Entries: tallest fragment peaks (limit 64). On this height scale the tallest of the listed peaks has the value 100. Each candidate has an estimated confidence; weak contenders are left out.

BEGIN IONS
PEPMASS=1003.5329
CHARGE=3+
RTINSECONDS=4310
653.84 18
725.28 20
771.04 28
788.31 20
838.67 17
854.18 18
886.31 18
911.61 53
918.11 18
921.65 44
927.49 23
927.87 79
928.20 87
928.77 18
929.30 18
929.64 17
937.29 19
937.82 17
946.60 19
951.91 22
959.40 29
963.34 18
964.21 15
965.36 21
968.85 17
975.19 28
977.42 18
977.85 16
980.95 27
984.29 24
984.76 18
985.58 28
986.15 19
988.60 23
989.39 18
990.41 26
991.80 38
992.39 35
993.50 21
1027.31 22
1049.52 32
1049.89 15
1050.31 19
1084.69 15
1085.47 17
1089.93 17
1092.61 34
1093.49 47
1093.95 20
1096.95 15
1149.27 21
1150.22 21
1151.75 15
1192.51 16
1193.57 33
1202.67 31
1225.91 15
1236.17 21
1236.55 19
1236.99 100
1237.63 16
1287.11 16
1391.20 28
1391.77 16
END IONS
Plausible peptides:
1. LNPLVSSLSLYDIANTPGVAADVGHINTR with an M+1 precursor: 0.25
2. LN[+0.9840]PLVSSLSLYDIANTPGVAADVGHINTR: 0.05
Observed mass: 3007.577 Da (M+1 peak)
Peaks accounted for for the first candidate: 992.39 (y19(2+)), 1092.61 (y21(2+)), 1149.27 (y22(2+)), 1236.17 (y24(2+)), 927.87 (y27(3+)), 911.61 (y8 or b9), 1049.52 (y20(2+) or b21(2+)), 1192.51 (y23(2+) or y12-17)

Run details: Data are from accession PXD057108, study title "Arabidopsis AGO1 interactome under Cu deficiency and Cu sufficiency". organism=Arabidopsis thaliana. Recorded for this sample: strain: Col-0; material: seedlings; time: 12 days growth; extract: Strep-Tactin affinity purification of TST-AGO1 complexes. Proteins were proteolysed with trypsin. Instrument = Orbitrap Fusion; fragmentation = CID. Fragment tolerance: 0.5 m/z.